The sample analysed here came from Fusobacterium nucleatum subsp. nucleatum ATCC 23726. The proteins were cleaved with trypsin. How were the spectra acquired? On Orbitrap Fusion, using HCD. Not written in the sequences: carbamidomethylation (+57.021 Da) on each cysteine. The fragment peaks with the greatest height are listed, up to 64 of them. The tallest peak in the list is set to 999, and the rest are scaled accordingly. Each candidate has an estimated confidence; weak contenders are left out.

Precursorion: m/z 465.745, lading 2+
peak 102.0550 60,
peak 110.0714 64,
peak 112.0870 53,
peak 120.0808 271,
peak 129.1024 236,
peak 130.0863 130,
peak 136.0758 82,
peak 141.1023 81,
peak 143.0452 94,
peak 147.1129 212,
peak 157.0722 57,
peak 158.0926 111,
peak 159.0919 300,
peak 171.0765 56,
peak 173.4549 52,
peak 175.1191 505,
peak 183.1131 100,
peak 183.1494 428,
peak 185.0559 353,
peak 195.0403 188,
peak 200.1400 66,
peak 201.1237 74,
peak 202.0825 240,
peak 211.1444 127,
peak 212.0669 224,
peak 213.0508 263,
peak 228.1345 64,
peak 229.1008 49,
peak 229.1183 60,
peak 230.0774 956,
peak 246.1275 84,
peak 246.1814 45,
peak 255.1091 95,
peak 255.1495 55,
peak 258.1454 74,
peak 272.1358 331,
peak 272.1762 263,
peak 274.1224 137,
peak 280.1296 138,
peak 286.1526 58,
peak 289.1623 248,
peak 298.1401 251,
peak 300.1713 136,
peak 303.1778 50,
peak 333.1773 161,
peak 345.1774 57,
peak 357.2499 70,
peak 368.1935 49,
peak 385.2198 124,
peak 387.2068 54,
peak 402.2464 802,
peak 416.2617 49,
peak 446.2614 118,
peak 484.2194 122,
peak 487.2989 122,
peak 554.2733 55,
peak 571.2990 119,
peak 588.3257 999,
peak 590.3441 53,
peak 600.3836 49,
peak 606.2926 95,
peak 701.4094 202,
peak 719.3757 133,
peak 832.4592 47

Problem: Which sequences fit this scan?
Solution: DNIWINR (near certain, 99%)

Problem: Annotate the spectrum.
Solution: imm. R-NH3 112.09; y1-NH3 158.09; imm. W 159.09; y1 175.12; int. NI-CO 200.14; a2 202.08; b2-H2O 212.07; b2-NH3 213.05; int. NI 228.13; b2 230.08; y2-NH3 272.14; int. IW-CO 272.18; y4-NH3 2+ 286.15; y2 289.16; int. IW 300.17; y3-NH3 385.22; y3 402.25; y4-NH3 571.30; y4 588.33; y5 701.41

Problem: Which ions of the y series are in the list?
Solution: y1, y2, y3, y4 and y5.